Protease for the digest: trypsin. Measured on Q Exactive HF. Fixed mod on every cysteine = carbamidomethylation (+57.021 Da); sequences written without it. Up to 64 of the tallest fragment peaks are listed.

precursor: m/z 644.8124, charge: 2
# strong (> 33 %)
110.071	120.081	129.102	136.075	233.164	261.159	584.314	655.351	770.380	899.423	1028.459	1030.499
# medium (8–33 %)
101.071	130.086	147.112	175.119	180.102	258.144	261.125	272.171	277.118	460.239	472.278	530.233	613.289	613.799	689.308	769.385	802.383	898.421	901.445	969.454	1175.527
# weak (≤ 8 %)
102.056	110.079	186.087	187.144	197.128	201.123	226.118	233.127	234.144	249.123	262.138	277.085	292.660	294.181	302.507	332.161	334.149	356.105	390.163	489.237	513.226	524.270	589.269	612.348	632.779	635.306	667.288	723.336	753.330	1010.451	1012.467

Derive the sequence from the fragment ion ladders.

The precursor ion (m/z 644.8124, charge 2+) has a neutral mass of 1287.610 Da.

y ions: C-terminus first, starting mass water plus a proton (19.018):
y1 175.119: +156.101 = R
y2 272.171: +97.052 = P
y? 584.314: +312.143 = an unread stretch
y? 655.351: +71.037 = A
y? 770.380: +115.029 = D
y? 899.423: +129.043 = E
y? 1028.459: +129.036 = E
y? 1175.527: +147.068 = F
Remainder from the last y ion to MH+: 113.09 = L/I

The steps fix LFEEDA{312.143}PR, where a mass stands for residues that they leave open. Leu and Ile weigh the same, so both are written L.

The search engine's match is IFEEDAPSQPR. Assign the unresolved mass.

312.143 = PSQ (calculated 312.143)
Whole peptide: calculated 1287.610 Da, measured 1287.610.

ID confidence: 99%
Peak assignments:
y1	175.119
y2	272.171
y5	584.314
y5++	292.660
y6	655.351
y7	770.380
y8	899.423
y9	1028.459
y10	1175.527
b2	261.159
y9-H2O	1010.451
a2	233.164
int. QP	226.118
int. FE-CO	249.123
int. FE	277.118
imm Q	101.071
imm E	102.056
imm F	120.081